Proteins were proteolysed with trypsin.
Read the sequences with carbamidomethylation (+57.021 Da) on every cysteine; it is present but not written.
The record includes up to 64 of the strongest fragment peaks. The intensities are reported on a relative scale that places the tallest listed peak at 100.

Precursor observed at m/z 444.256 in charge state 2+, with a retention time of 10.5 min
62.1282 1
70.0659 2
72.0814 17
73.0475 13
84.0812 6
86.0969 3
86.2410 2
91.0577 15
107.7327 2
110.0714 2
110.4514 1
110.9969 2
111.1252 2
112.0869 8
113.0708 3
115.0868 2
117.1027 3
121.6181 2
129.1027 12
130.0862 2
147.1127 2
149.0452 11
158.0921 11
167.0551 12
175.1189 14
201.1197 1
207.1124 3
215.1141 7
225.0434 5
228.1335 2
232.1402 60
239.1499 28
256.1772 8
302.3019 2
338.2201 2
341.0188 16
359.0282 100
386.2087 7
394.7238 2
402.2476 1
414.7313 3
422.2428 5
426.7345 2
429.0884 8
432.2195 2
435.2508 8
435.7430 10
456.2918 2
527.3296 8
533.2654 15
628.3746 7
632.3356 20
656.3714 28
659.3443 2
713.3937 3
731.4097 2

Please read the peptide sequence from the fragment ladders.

For the precursor at m/z 444.256 in charge state 2+, the neutral mass is 886.497 Da.

Stepping through the y ions from the C-terminus, beginning from water plus a proton (19.018):
y1 175.1189: +156.1011 = R
y2 232.1402: +57.0213 = G
y4 432.2195: +200.0793 = a gap that may be A + E (this step gives no order)
y5 533.2654: +101.0459 = T
y6 632.3356: +99.0702 = V
Last y ion to MH+: 255.17 = a gap that may be R + V (this step gives no order)

The b ladder begins at 1.007 (a proton) and is read from the N-terminus:
b2 256.1772: +255.1699 = a gap that may be R + V (this step gives no order)
b4 456.2918: +200.1146 = a gap that may be L/I + S, or T + V (this step gives no order)
b5 527.3296: +71.0378 = A
b6 656.3714: +129.0418 = E
b7 713.3937: +57.0223 = G
MH+ minus water minus the last b ion: 156.10 = R

Partial sequence: (255.1699 Da)VTAEGR.

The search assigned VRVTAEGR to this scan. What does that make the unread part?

VR weighs 255.170, for the gap of 255.1699.
The whole peptide comes to 886.498 Da, against 886.497 measured.

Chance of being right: 0.99
Fragment annotation: immonium V (72.0814), immonium R-17 (112.0869), y1-17 (158.0921), y1 (175.1189), y2-17 (215.1141), y2 (232.1402), b2-17 (239.1499), b2 (256.1772), b3-17 (338.2201), y7-17^2+ (386.2087), y7^2+ (394.7238), y4 (432.2195), parent-18^2+ (435.2508), parent-17^2+ (435.7430), b4 (456.2918), b5 (527.3296), y5 (533.2654), a6 (628.3746), y6 (632.3356), b6 (656.3714), b7 (713.3937)